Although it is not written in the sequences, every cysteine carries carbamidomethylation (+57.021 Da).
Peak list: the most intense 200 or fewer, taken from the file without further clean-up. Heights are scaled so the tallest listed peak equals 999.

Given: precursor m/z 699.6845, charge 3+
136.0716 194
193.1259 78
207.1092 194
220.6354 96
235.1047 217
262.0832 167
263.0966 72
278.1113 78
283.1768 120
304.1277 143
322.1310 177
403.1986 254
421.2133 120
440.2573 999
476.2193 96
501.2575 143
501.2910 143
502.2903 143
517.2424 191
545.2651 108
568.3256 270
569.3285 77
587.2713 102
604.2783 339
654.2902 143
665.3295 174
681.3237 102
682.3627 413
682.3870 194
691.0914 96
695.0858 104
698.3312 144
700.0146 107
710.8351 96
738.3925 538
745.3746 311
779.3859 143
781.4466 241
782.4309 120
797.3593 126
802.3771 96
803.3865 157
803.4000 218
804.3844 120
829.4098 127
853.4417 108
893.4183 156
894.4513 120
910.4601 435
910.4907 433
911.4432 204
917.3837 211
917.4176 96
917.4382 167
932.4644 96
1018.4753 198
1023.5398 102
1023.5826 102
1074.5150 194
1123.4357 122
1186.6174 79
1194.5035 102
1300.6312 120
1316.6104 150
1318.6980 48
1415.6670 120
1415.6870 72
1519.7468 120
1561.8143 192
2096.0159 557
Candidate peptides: {"AYSVGGYVNYLEVNQPPAR": "99%"}
Modifications: none
Monoisotopic mass: 2096.0327 Da
Mass error: -0.5 ppm
Bonds covered: 9 of 18
Neutral mass: 2096.032 Da
Annotated peaks: 440.2573 -> y4, 910.4601 -> y8, 682.3627 -> y6, 568.3256 -> y5, 403.1986 -> b4-18, 781.4466 -> y7, 235.1047 -> b2, 911.4432 -> b9, 207.1092 -> a2, 517.2424 -> b6-18, 665.3295 -> y6-17, 893.4183 -> b9-18, 1316.6104 -> b12, 304.1277 -> b3-18, 779.3859 -> b8-18, 421.2133 -> b4, 1023.5398 -> y9, 220.6354 -> y4^2, 1186.6174 -> y10, 278.1113 -> internal GGY, 569.3285 -> y5 iso1, 1415.6870 -> b13

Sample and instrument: Experimental condition: organism: Mycobacterium bovis BCG; medium: Sauton medium; extract: SDS-PAGE gel band, in-gel trypsin digest. Protease used: trypsin. Source instrument: TripleTOF 5600.